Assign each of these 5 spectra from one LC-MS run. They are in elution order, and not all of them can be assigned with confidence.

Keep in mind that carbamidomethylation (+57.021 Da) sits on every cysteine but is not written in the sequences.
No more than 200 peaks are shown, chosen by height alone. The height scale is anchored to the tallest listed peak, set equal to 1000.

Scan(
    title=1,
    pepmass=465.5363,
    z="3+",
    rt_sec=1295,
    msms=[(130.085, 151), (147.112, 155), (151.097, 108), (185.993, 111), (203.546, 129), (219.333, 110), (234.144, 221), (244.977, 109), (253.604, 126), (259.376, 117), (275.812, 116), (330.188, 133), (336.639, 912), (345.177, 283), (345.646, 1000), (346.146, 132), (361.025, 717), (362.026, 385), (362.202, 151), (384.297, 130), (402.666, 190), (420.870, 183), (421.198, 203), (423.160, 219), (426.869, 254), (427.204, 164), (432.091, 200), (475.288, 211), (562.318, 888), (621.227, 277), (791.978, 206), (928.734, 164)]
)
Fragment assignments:
y1: 147.112
y2: 234.144
y3: 362.202
y4: 475.288
y5: 562.318
y6++: 330.188
y1-NH3: 130.085
y3-NH3: 345.177
b4-NH3: 423.160
Top hit: QSHSES(+79.97)PSLQSK
Probability: 80%
Other possibilities: QSHS(+79.97)ESPSLQSK (10%); QS(+79.97)HSESPSLQSK (5%)
The peaks do not settle the modification site.

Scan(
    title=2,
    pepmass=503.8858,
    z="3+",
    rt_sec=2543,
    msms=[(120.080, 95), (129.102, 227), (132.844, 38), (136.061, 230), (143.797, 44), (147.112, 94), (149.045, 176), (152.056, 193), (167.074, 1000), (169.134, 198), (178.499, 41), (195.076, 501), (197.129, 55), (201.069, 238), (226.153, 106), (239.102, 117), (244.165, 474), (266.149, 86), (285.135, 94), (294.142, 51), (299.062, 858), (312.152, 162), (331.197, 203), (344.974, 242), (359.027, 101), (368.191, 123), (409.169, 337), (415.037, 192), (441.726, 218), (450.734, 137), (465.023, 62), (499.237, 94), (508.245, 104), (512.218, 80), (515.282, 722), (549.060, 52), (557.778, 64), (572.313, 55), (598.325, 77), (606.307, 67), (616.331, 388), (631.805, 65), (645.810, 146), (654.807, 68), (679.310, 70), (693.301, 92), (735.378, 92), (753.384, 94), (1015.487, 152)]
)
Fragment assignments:
y1: 147.112
y2: 244.165
y3: 331.197
y5: 515.282
y6: 616.331
y7: 753.384
y8++: 450.734
y9: 1015.487
y9++: 508.245
y10++: 557.778
y11++: 606.307
y1-H2O: 129.102
y2-H2O: 226.153
y6-H2O: 598.325
y7-H2O: 735.378
y7-H2O++: 368.191
y8-H2O++: 441.726
y9-H2O++: 499.237
b2-H3PO4: 201.069
b5-H3PO4: 512.218
PVD internal: 312.152
imm F: 120.080
Top hit: MS(+79.97)PVDFHTPSSPK
Probability: 99%

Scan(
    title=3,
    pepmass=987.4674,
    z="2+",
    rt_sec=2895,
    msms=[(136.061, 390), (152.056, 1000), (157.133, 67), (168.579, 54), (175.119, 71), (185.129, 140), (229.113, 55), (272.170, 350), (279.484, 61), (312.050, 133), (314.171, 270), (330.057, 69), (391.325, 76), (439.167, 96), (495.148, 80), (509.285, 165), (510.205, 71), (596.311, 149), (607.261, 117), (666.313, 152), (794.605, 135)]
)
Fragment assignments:
y1: 175.119
y2: 272.170
y3: 439.167
y4: 510.205
y5: 607.261
b2: 185.129
b3: 314.171
y5-H3PO4: 509.285
y6-H3PO4: 596.311
a2: 157.133
Top hit: ALEVAGPDGQASAISPAS(+79.97)PR
Probability: 90%

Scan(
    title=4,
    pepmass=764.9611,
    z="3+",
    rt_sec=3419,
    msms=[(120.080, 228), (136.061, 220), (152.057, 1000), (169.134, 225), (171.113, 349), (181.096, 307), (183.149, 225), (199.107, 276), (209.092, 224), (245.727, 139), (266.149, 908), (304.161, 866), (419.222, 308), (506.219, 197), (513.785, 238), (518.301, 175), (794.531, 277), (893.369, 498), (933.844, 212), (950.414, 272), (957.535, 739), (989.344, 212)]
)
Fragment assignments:
y2: 304.161
y4: 506.219
b2: 199.107
b2-H2O: 181.096
a2: 171.113
imm F: 120.080
Top hit: TPLSFTNPLHS(+79.97)DDS(+79.97)DSDER
Probability: 10%
Other possibilities: T(+79.97)PLSFTNPLHSDDS(+79.97)DSDER (10%); T(+79.97)PLSFTNPLHS(+79.97)DDSDSDER (10%); TPLS(+79.97)FTNPLHS(+79.97)DDSDSDER (5%); another sequence or form (65%)
The peaks do not settle the modification site.

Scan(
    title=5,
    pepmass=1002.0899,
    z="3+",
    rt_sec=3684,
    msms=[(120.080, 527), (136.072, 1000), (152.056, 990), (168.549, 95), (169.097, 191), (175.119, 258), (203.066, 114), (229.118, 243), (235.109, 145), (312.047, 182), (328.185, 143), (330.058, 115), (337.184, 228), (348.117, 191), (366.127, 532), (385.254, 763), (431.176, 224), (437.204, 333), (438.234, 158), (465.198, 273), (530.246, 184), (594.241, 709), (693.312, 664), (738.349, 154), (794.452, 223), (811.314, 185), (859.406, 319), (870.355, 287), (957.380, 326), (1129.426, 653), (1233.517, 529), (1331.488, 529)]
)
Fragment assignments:
y1: 175.119
y3: 385.254
y7: 870.355
y8: 957.380
y10: 1129.426
y12: 1331.488
b3: 366.127
b4: 465.198
b5: 594.241
b6: 693.312
y8-H3PO4: 859.406
y12-H3PO4: 1233.517
b3-H2O: 348.117
a4: 437.204
PA internal: 169.097
SD internal: 203.066
VE internal: 229.118
SF internal: 235.109
VEV internal: 328.185
SDVE internal: 431.176
imm F: 120.080
Top hit: YSDVEVPASVTGYSFASDGDSGTCS(+79.97)PLR
Probability: 80%
Other possibilities: YSDVEVPASVTGYSFASDGDSGT(+79.97)CSPLR (5%)
The peaks do not settle the modification site.

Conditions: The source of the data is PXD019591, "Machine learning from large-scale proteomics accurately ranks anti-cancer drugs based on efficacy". Sample origin: Homo sapiens. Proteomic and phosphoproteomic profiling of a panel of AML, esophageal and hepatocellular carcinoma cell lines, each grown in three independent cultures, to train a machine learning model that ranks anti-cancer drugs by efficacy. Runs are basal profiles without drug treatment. The digestion used trypsin. What were the spectra measured on? Q Exactive Plus.